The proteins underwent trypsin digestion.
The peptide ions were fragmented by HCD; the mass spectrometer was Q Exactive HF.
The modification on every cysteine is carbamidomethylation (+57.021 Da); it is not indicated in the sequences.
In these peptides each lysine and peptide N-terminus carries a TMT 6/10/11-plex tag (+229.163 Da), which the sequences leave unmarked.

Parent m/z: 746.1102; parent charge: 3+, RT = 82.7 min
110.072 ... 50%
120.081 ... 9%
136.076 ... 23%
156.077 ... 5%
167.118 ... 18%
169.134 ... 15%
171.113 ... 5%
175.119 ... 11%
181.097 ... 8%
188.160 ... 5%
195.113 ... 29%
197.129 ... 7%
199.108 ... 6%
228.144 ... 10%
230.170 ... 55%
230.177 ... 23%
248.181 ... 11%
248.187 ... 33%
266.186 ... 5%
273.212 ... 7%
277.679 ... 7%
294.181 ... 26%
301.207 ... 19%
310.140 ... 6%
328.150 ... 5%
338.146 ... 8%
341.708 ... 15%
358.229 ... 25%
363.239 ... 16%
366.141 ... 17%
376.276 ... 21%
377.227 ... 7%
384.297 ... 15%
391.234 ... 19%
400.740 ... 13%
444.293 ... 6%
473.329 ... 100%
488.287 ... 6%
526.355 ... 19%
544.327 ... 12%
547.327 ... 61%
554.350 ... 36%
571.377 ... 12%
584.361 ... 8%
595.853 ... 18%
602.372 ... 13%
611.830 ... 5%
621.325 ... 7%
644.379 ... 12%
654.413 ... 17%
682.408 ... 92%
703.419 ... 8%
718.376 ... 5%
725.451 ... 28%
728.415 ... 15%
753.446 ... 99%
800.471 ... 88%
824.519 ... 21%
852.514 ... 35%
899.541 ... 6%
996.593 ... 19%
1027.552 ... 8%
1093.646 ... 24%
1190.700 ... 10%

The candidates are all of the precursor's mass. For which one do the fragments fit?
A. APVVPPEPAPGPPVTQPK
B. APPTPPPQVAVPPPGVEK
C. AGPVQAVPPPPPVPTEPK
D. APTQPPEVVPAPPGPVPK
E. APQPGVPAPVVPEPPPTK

Answer: C

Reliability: high, 99%
Identified fragments: y2 = 473.329, b6 = 753.446, b5 = 682.408, y5 = 800.471, y8^2 = 547.327, intact tag = 230.170, b4 = 554.350, b7 = 852.514, int PP = 195.113, a6 = 725.451, int VPP = 294.181, b2 = 358.229, y8 = 1093.646, a7 = 824.519, y1 = 376.276, int VPPP = 391.234, a4 = 526.355, y7 = 996.593, b1 = 301.207, int PP-CO = 167.118, y9^2 = 595.853, a5 = 654.413, int PV-CO = 169.134, y3 = 602.372, y5^2 = 400.740, y10^2 = 644.379, y9 = 1190.700, int PT-H2O = 181.097, y3-H2O = 584.361, y4 = 703.419, int PV = 197.129, a1 = 273.212, int PPVPTE = 621.325, y6 = 899.541, int PT = 199.108, int PPPPV = 488.287, int PTE-H2O = 310.140, int PTE = 328.150, int AV = 171.113